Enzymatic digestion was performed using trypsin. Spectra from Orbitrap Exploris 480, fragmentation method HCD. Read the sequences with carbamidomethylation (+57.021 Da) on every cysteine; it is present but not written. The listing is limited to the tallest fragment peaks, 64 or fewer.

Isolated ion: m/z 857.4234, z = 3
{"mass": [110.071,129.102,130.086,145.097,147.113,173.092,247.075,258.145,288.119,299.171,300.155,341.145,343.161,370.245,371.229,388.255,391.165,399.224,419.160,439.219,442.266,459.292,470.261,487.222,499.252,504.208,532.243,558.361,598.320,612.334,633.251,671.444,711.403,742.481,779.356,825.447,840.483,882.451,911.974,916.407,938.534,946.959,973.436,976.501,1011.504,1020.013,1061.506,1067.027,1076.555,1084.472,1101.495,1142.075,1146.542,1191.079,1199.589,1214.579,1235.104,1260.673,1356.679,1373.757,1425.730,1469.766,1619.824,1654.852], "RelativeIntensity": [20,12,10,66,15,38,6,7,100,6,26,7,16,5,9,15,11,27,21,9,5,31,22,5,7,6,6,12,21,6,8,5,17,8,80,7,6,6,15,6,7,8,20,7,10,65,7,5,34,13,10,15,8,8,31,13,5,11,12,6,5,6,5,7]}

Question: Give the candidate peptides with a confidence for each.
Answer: TADMISEIREPIIQGHPNEYEK, probability 99%

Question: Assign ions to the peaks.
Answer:
- y_1, 147.113
- y_3, 439.219
- y_6, 779.356
- y_7, 916.407
- y_8, 973.436
- y_8^2, 487.222
- y_9, 1101.495
- y_10, 1214.579
- y_15^2, 911.974
- y_16^2, 976.501
- y_17^2, 1020.013
- y_18^2, 1076.555
- y_19^2, 1142.075
- y_20^2, 1199.589
- y_21^2, 1235.104
- b_2, 173.092
- b_3, 288.119
- b_4, 419.160
- b_5, 532.243
- b_10, 1146.542
- b_12, 1356.679
- b_13, 1469.766
- b_15, 1654.852
- y_1-H2O, 129.102
- y_1-NH3, 130.086
- y_2-H2O, 258.145
- y_9-NH3, 1084.472
- y_17-NH3^2, 1011.504
- y_20-NH3^2, 1191.079
- a_2, 145.097
- a_4, 391.165
- internal-DM, 247.075
- internal-IQG, 299.171
- internal-PNE, 341.145
- internal-PNEY, 504.208
- internal-PNEYE, 633.251
- H immonium, 110.071

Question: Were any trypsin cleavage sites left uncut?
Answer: After R9; 1 in total.

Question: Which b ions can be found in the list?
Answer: b2, b3, b4, b5, b10, b12, b13 and b15.

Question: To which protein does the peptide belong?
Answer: 4-hydroxy-tetrahydrodipicolinate reductase (dapB, A0A857DHI2), residues 171 to 192.